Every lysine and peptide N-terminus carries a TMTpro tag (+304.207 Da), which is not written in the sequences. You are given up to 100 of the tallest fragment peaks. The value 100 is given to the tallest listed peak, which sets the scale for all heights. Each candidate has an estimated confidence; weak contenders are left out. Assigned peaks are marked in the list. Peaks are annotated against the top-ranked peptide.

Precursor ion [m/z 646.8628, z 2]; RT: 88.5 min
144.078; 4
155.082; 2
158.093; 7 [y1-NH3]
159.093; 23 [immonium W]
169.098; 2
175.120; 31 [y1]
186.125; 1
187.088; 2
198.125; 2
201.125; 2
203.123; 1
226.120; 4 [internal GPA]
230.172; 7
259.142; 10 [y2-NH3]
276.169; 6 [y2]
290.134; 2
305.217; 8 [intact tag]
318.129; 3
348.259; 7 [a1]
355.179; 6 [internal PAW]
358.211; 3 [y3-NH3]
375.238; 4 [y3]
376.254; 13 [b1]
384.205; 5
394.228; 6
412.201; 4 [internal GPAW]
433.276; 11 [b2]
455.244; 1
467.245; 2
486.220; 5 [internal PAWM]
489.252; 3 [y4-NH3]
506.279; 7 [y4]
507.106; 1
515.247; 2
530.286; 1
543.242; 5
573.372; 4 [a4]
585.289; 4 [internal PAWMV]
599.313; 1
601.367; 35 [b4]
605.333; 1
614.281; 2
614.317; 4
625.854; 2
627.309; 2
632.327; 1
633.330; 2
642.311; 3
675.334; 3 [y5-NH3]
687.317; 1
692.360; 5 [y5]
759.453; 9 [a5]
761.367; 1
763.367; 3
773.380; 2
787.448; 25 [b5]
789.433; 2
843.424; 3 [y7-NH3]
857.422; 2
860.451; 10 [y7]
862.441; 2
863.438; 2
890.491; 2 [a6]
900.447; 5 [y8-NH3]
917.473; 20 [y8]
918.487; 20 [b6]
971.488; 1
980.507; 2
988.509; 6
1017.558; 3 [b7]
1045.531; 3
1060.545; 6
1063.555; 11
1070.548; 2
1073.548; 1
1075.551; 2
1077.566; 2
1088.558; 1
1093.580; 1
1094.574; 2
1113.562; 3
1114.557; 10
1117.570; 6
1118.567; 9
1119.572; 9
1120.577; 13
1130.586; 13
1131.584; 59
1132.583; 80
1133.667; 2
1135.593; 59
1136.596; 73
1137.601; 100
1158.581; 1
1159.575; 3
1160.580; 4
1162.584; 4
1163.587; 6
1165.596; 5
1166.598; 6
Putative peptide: AGPAWMVTR
Match probability: 0.99
Mods: only the fixed ones; Monoisotopic mass: 1291.7032 Da; Precursor mass error: +6.1 ppm; Bond coverage: 7 of 8; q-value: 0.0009; Source protein: Microtubule-associated protein 6 (Map6, Q7TSJ2); Neutral mass: 1291.711 Da; Order taken from the database: P3-A4

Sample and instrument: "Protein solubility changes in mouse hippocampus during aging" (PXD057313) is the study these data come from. Organism of origin: Mus musculus. Sample conditions: run type: fraction series; material: hippocampus; fraction: 8. Proteolysis was carried out with trypsin. Instrument: Orbitrap Exploris 480 (fragmentation by HCD).